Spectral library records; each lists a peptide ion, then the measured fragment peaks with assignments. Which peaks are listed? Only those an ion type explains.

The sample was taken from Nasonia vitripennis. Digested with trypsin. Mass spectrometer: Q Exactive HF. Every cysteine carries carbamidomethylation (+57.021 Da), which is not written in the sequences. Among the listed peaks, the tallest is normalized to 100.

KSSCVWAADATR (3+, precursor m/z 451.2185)
159.091: 100 "W immonium"
175.119: 36 "y1"
259.139: 11 "y2-NH3"
285.156: 5 "b3-H2O"
347.203: 53 "y3"
374.674: 6 "b6^2"
462.230: 64 "y4"
463.193: 13 "b4"
533.268: 78 "y5"
562.264: 45 "b5"
604.304: 77 "y6"
748.345: 20 "b6"
790.385: 25 "y7"
819.381: 6 "b7"
Conf.: 0.99